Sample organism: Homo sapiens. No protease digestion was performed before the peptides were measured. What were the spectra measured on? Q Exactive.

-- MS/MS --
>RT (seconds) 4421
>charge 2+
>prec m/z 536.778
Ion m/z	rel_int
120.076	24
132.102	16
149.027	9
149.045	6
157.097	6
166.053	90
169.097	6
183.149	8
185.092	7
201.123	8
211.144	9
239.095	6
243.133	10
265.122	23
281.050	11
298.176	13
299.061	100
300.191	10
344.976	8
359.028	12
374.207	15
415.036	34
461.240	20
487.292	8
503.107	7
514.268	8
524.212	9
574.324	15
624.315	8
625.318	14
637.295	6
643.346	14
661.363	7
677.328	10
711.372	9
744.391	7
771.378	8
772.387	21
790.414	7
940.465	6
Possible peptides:
1. SPIYLSFVM(+15.99) (very high, 99%)
Modifications: oxidation on M9
Formula: C51H77N9O14S
Monoisotopic mass: 1071.5311 Da
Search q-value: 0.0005
Taxon: Homo sapiens
Precursor neutral mass: 1071.541 Da
Order taken from the database: S1-P2
Peak identities: 157.097 (a2), 166.053 (y1), 185.092 (b2), 201.123 (y2-CH4SO), 265.122 (y2), 298.176 (b3), 374.207 (PIY internal), 461.240 (b4), 487.292 (PIYL internal), 574.324 (b5), 643.346 (b6-H2O), 661.363 (b6), 711.372 (y6-CH4SO), 790.414 (b7-H2O)